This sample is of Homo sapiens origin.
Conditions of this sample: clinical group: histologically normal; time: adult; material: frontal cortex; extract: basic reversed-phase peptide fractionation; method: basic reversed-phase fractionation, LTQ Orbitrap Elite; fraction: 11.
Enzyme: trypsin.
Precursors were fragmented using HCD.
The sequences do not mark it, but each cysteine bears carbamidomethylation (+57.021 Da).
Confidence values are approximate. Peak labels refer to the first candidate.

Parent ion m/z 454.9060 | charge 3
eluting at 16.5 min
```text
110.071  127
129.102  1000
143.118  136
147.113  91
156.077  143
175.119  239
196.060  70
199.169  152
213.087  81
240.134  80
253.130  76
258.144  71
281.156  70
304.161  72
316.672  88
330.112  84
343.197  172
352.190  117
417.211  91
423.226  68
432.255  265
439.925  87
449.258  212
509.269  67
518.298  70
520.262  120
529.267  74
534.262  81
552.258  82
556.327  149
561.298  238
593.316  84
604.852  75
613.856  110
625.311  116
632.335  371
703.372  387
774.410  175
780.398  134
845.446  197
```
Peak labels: 175.119 [y1 +R] | 304.161 [y2 +E] | 432.255 [y3 +K] | 561.298 [y4 +E] | 281.156 [y4²⁺] | 632.335 [y5 +A] | 316.672 [y5²⁺] | 703.372 [y6 +A] | 352.190 [y6²⁺] | 774.410 [y7 +A] | 845.446 [y8 +A] | 423.226 [y8²⁺] | 625.311 [y11²⁺ +KEM[Oxidation]] | 417.211 [y11³⁺] | 552.258 [y10-H2O²⁺] | 593.316 [y11-CH4SO²⁺] | 240.134 [KE-H2O internal] | 258.144 [KE internal]
Putative IDs:
#1 LKEM[Oxidation]AAAAEKER	99%
Mods: oxidation on M4
Chemical formula: C56H99N17O20S
Monoisotopic mass: 1361.6973 Da
Precursor error: -0.8 ppm
Backbone bonds with an ion: 9 of 11
Protein's organism: Homo sapiens
Observed mass: 1361.696 Da
Order not fixed by the main ion series: K2-M4